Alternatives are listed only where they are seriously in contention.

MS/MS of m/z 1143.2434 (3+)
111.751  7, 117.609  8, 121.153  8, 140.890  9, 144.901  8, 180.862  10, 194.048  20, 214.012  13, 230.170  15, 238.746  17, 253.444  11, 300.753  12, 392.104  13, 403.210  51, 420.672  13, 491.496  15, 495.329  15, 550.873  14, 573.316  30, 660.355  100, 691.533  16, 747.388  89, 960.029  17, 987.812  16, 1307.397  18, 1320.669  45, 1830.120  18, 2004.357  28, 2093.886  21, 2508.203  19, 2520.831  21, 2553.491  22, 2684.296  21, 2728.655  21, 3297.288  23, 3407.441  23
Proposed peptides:
  [TMT6plex]-DMLASPSTSGQLSQFGASLYGQQSALGLPMR | 0.60
  something unlisted | 0.40
Annotated peaks: 230.170 whole tag; 403.210 y3; 573.316 y5; 660.355 b4; 747.388 b5; 1320.669 y12

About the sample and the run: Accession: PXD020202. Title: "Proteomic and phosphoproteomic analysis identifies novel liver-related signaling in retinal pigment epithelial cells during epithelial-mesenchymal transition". The sample material stems from Homo sapiens. Sample details: strain: hiPSC-derived retinal pigment epithelium (from IMR-90 fibroblast iPSCs); material: cells. The protein sample was treated with trypsin for digestion. Spectrometer: Q Exactive. Fragments with a clear isotope pattern were recalculated as singly charged ions.